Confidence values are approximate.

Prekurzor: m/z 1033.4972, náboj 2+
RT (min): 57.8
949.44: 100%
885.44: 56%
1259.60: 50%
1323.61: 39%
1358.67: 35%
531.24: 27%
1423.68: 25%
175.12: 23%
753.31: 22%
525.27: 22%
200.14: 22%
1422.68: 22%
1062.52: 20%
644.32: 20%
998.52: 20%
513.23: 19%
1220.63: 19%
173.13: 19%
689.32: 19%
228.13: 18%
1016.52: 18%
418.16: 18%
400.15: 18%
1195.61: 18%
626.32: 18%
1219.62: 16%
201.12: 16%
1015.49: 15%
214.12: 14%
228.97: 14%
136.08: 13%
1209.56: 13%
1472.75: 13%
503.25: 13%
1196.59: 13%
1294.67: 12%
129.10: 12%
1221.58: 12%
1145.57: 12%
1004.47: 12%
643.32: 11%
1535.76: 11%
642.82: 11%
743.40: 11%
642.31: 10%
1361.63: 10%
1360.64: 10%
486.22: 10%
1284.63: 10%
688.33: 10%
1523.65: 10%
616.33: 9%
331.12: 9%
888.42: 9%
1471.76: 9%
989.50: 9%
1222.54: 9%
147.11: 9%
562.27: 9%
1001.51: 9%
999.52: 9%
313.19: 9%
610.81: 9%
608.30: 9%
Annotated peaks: 175.12 [y1], 753.31 [y7], 949.44 [y9], 1062.52 [y10], 1209.56 [y11], 1323.61 [y12], 1422.68 [y13], 1535.76 [y14], 418.16 [b5], 531.24 [b6], 644.32 [b7], 743.40 [b8], 1004.47 [b10], 689.32 [y7-CH4SO], 885.44 [y9-CH4SO], 998.52 [y10-CH4SO], 1145.57 [y11-CH4SO], 1259.60 [y12-CH4SO], 1471.76 [y14-CH4SO], 400.15 [b5-H2O], 513.23 [b6-H2O], 626.32 [b7-H2O], 1196.59 [b12-H2O], 503.25 [a6], 616.33 [a7], 1001.51 [precursor-CH4SO++], 331.12 [SGAD internal], 1423.68 [y13 M+1], 1472.75 [y14-CH4SO M+1]
What it could be:
1. SSGADLLVNM[+15.9949]LPVGSEM[+15.9949]ASR (90%)
Molecular formula: C84H144N24O32S2
Mass error: -1.0 ppm
Explained intensity: 58%
Bonds covered: 9 of 19
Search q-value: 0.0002
Neutral mass: 2064.980 Da
Residues whose order the peaks leave open: S1-D5, P12-V13, G14-S19

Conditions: Conditions of this sample: organism: Metallosphaera javensis; material: whole cells; treatment: none (host monoculture). The proteins had been digested by trypsin. Instrument used: Orbitrap Exploris 480. Fragmentation used: HCD.